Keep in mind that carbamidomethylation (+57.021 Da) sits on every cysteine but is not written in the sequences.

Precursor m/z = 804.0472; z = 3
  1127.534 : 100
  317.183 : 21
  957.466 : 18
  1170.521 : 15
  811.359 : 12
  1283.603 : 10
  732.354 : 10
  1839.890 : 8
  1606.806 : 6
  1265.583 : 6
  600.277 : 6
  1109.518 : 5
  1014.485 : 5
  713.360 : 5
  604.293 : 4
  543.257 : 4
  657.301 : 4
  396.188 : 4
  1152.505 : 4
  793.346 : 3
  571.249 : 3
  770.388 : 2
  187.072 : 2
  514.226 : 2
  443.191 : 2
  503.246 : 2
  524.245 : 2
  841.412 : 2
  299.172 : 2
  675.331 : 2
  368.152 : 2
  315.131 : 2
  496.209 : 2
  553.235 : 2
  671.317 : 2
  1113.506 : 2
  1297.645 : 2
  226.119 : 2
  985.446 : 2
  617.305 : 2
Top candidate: GEQGAAGPP(ox)GFQGLP(ox)GPQGATGEP(ox)GK
Assignment confidence: 65%
Other candidates: nothing close
Measured neutral mass: 2409.120 Da
Peak labels: 187.07 = b2, 226.12 = int PQ, 299.17 = y3-H2O, 315.13 = b3, 317.18 = y3, 396.19 = int P(ox)GPQ, 443.19 = b5, 503.25 = y5, 514.23 = b6, 524.25 = int P(ox)GPQGA, 543.26 = a7, 553.24 = b7-H2O, 571.25 = b7, 600.28 = int PP(ox)GFQG, 604.29 = y6, 675.33 = y7, 713.36 = y15 2+, 732.35 = y8, 957.47 = y10, 985.45 = b11, 1014.49 = y11, 1109.52 = y12-H2O, 1113.51 = b12, 1127.53 = y12, 1152.51 = b13-H2O, 1170.52 = b13, 1265.58 = b14-H2O, 1283.60 = b14, 1297.65 = y14, 1839.89 = y19

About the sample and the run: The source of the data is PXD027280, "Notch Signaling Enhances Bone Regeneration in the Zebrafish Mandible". The sample originates from Danio rerio. Sample conditions: material: regenerating mandible tissue. Protease used: trypsin. Recorded on Q Exactive HF. Fragment peaks have been charge-reduced to 1+ wherever their charge could be determined.